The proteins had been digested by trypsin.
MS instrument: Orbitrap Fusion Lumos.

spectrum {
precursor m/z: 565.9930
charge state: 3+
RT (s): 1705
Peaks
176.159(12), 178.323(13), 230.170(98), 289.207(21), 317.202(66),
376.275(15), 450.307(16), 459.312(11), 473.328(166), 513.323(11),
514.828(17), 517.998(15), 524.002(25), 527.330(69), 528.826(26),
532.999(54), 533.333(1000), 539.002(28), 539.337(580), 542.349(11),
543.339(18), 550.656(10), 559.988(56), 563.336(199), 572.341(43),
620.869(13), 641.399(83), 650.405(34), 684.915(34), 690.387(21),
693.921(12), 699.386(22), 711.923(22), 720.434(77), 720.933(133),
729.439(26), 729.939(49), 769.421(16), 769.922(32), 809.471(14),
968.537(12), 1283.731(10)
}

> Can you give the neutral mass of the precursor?
(m/z − 1.00728) × 3 = 1694.957 Da.

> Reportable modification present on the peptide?
Yep: a TMT 6/10/11-plex tag on the N-terminus, a TMT 6/10/11-plex tag on K6, phosphorylation on S7 and a TMT 6/10/11-plex tag on K9.

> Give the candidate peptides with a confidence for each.
(+229.16)-SPVGEK(+229.16)S(+79.97)PK(+229.16) (99%)

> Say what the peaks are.
533.333 [prec-H3PO4³⁺], 563.336 [b7-H3PO4²⁺], 473.328 [y2], 230.170 [intact tag], 641.399 [y8-H3PO4²⁺], 317.202 [b1], 559.988 [prec-H2O³⁺], 528.826 [b6²⁺], 699.386 [b5], 690.387 [y8²⁺], 289.207 [a1], 543.339 [y6-H3PO4²⁺], 514.828 [y5-H3PO4²⁺], 450.307 [y4-H3PO4²⁺], 376.275 [y1], 542.349 [y3-H3PO4], 513.323 [b3]

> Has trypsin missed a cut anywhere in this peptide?
Yes, 1: after K6.